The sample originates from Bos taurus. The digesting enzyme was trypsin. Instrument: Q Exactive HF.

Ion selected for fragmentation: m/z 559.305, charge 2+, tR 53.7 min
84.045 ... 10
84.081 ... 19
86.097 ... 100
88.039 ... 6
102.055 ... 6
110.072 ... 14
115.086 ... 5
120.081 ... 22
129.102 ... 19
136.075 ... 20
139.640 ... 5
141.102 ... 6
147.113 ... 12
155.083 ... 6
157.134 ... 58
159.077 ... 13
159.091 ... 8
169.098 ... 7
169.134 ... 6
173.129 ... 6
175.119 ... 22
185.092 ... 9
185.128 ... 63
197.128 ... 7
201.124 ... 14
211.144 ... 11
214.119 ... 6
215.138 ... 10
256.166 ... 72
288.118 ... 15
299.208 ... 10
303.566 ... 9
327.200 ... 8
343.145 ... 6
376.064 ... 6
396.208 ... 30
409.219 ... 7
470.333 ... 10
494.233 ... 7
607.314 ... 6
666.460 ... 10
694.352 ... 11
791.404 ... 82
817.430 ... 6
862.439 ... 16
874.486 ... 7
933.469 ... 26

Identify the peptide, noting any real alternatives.
* ALAAPSLGFDR (confident, 99%)

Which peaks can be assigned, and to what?
86.10: immonium L/I
88.04: immonium D
120.08: immonium F
141.10: internal-AP-CO
157.13: a2
169.10: internal-AP
173.13: internal-SL-CO
175.12: y1
185.09: internal-PS
185.13: b2
201.12: internal-SL
256.17: b3
299.21: a4
327.20: b4
396.21: y7^2
494.23: y4
607.31: y5
694.35: y6
791.40: y7
862.44: y8
933.47: y9

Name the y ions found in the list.
y1, y4, y5, y6, y7, y8 and y9.

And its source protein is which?
Aspartate dehydrogenase domain-containing protein (ASPDH, A0AAA9RUK0), residues 360 to 370.

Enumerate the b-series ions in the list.
b2, b3 and b4.

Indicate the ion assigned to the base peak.
The m/z 86.097 peak is immonium L/I, meaning the immonium ion of leucine or isoleucine.